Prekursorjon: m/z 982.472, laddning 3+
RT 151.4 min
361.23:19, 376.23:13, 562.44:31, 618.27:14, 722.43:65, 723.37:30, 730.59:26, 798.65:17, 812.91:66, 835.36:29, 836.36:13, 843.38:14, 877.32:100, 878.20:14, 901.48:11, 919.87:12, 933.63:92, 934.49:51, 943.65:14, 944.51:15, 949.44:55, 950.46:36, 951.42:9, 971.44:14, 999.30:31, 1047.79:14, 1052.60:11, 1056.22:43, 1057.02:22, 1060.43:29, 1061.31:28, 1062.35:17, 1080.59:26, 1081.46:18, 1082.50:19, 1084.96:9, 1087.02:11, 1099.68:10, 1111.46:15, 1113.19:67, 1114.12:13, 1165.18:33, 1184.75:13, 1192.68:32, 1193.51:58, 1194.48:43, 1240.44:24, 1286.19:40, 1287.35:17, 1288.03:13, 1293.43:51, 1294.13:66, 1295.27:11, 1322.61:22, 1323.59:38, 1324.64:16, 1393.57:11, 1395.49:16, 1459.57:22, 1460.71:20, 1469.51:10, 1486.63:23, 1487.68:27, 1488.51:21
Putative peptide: (tmt)-MPC(cam)PQGC(cam)PESLHELMNLC(cam)WK(tmt) (99%)
Calculated mass: 2944.3932 Da | Share of listed intensity explained: 56% | Backbone bonds with an ion: 13 of 19 | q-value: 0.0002 | Protein's organism: Homo sapiens | Observed mass: 2944.394 Da
Fragment ions:
877.32 b13^2
933.63 b14^2
722.43 y3
1193.51 y7
949.44 y5
1293.43 y19^2
1194.48 y7 iso1
1056.22 b16^2
950.46 y5 iso1
1192.68 b18^2
562.44 y2
999.30 b15^2
723.37 y3 iso1
835.36 y4
1060.43 b7
1487.68 b11 iso1
1080.59 y6
730.59 y9^2
1486.63 b11
1322.61 y8
1459.57 y9
1460.71 y9 iso1
361.23 b1
1081.46 y6 iso1
843.38 b5
943.65 y13^2
618.27 b3
836.36 y4 iso1
376.23 y1

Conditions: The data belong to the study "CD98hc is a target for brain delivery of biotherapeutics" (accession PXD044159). The analysed material came from Homo sapiens. Proteolysis was carried out with trypsin. Instrument used: Orbitrap Fusion. Fragmentation used: CID. Fragment tolerance: 0.5 m/z.